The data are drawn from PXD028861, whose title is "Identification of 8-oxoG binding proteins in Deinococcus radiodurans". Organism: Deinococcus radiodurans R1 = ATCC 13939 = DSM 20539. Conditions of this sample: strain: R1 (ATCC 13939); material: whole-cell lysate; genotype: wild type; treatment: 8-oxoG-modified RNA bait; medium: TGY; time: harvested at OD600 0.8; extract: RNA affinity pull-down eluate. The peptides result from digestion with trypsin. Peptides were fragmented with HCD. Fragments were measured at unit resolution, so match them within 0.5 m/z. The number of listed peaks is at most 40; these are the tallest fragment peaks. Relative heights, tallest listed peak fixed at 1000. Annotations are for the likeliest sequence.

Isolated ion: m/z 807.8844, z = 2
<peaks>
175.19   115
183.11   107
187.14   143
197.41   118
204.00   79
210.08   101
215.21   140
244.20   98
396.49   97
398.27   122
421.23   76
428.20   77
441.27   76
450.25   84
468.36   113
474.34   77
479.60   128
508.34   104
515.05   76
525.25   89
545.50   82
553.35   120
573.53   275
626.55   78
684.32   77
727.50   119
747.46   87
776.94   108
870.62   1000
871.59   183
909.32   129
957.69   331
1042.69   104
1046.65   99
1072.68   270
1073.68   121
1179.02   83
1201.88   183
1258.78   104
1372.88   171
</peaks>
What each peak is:
y1 +R: 175.19
y4 +DAL: 474.34
y5 +V: 573.53
y8 +PAE: 870.62
y9 +S: 957.69
y9^2: 479.60
y10 +D: 1072.68
y11 +E: 1201.88
y12 +G: 1258.78
y14 +GG: 1372.88
b11: 1042.69
b5-H2O: 396.49
b8-H2O: 727.50
a2: 215.21
y8 isotope: 871.59
y10 isotope: 1073.68
Ranked matches: {"ELGGGEDSPAEVDALR": "near certain, 99%"}
Mods: none | Molecular formula: C66H107N19O28 | Monoisotopic mass: 1613.7533 Da | Error: +0.6 ppm | Order not shown by the fragments: E1-L2, P9-E11, D13-L15